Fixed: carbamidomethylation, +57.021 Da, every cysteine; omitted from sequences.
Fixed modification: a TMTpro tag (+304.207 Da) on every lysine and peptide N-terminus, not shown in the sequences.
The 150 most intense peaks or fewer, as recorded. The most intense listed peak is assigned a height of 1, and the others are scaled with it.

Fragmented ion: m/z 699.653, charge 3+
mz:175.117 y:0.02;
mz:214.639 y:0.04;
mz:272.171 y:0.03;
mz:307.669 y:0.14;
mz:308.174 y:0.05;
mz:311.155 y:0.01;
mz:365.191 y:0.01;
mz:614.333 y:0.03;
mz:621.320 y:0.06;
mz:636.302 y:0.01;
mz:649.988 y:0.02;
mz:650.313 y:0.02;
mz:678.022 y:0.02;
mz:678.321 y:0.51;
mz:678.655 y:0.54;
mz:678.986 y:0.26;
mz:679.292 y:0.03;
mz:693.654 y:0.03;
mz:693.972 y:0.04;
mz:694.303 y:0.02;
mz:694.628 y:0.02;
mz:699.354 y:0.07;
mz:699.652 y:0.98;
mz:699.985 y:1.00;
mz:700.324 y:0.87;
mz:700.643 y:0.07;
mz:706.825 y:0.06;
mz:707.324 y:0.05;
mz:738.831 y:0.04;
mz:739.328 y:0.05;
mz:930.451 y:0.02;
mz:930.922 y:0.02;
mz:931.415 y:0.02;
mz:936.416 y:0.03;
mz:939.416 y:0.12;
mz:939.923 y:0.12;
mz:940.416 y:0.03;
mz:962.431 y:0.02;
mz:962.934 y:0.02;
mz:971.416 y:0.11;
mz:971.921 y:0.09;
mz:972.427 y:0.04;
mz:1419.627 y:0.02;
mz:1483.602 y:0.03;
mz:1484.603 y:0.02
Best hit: GGSN(+0.98)GGSNVGM(+15.99)EDGERPR (0.85)
Elemental formula: C75[13C]7H134N26[15N]2O34S
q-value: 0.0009
Source protein: Protein PRRC2A (PRRC2A, P48634)
Position in protein: 1224-1241
Organism: Homo sapiens
Order not shown by the fragments: G1-N4, G6-N8, V9-E12, G14-E15
Peak assignments:
- y1, 175.12
- y3^2, 214.64
- y2, 272.17
- y5^2, 307.67
- y5^2 M+1, 308.17
- y6^2, 365.19
- y5, 614.33
- b4, 621.32
- precursor-CH4SO^3, 678.32
- precursor-CH4SO^3 M+1, 678.66
- precursor-CH4SO^3 M+2, 678.99
- precursor-H2O^3, 693.65
- precursor-NH3^3, 693.97
- precursor-NH3^3 M+1, 694.30
- precursor^3, 699.65
- precursor^3 M+1, 699.99
- precursor^3 M+2, 700.32
- y14-CH4SO^2, 706.83
- y14-CH4SO^2 M+1, 707.32
- y14^2, 738.83
- y14^2 M+1, 739.33
- b8, 936.42
- y13, 1419.63
- b13, 1483.60
- b13 M+1, 1484.60

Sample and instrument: Organisms in this study: Homo sapiens and Bos taurus. Experimental condition: strain: Expi293; material: cell line tryptic peptides; treatment: Tris quench. Cleavage enzyme: trypsin. MS2 spectra: HCD, acquired on Orbitrap Ascend.